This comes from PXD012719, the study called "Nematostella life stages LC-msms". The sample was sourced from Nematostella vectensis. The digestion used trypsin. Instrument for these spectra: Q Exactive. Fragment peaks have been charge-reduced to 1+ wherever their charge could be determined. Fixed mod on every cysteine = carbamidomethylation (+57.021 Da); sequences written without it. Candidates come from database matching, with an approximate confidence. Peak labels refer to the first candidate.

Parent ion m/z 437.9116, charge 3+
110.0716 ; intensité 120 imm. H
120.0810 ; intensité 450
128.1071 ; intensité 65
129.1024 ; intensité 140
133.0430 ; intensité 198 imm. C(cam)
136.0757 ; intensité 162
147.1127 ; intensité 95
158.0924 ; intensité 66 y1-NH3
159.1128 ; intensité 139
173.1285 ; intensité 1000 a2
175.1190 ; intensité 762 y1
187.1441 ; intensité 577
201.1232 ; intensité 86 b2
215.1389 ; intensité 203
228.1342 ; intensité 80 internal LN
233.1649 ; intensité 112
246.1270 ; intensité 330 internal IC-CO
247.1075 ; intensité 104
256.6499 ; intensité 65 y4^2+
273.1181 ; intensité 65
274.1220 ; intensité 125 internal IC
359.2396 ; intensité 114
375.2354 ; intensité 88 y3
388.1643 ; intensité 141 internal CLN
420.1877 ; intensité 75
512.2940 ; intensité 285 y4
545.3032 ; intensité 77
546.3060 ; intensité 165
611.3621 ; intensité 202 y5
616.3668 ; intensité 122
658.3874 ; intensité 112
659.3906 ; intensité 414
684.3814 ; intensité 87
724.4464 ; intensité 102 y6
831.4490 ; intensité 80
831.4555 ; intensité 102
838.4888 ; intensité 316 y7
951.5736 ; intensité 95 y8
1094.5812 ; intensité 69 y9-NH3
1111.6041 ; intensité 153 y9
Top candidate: SICLNLVHLSR
Confidence: 0.99
Modified residues: only the fixed ones | Molecular formula: C56H98N18O16S | Calculated monoisotopic mass: 1310.7129 Da | Precursor error: +0.1 ppm | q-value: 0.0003 | Observed mass: 1310.713 Da | Order not shown by the fragments: S1-I2, L9-S10